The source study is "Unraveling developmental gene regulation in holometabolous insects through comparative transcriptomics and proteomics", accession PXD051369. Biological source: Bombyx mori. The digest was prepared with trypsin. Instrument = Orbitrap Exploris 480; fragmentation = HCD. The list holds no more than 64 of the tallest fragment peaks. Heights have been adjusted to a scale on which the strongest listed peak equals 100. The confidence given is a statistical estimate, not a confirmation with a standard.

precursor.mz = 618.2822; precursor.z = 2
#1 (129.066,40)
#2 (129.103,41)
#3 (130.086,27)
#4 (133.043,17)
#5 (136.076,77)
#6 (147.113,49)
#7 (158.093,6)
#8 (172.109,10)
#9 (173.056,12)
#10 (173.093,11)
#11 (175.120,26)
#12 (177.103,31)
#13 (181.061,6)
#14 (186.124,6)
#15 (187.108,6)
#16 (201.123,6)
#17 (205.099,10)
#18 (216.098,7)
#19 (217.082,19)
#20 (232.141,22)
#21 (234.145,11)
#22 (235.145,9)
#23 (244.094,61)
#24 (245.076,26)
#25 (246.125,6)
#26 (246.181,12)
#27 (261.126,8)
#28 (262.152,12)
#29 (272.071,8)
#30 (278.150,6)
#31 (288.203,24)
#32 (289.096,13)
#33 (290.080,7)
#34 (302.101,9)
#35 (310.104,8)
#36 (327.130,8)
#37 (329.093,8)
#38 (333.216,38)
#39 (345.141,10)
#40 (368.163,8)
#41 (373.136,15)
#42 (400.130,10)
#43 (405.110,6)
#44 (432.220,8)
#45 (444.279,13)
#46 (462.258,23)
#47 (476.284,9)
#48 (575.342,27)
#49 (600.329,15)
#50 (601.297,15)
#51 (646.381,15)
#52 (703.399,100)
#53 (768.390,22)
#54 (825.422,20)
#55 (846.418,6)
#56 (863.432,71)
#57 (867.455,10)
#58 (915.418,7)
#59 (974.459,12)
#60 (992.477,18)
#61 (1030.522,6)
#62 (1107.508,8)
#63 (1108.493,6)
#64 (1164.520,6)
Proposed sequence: AGDEC(+57.02)GALESVK (near certain)
Mods: carbamidomethylation on C5
Elemental formula: C49H82N14O21S
Monoisotopic mass: 1234.5500 Da
Mass error: -0.1 ppm
Backbone bonds with an ion: 11 of 11
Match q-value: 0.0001
Protein: Glycine cleavage system H protein (101737703, A0A8R2QUX3)
Measured neutral mass: 1234.550 Da
Order taken from the database: none
Identified fragments: 147.113 y(1), 246.181 y(2), 333.216 y(3), 462.258 y(4), 575.342 y(5), 646.381 y(6), 703.399 y(7), 863.432 y(8), 432.220 y(8)++, 992.477 y(9), 1107.508 y(10), 1164.520 y(11), 129.066 b(2), 244.094 b(3), 373.136 b(4), 129.103 y(1)-H2O, 130.086 y(1)-NH3, 846.418 y(8)-NH3, 974.459 y(9)-H2O, 216.098 a(3), 345.141 a(4), 173.056 GD internal, 187.108 SV internal, 217.082 ES internal, 245.076 DE internal, 272.071 EC(+57.02)-H2O internal, 289.096 C(+57.02)GA internal, 290.080 EC(+57.02) internal, 302.101 GDE internal, 405.110 DEC(+57.02) internal, 133.043 C(cam) immonium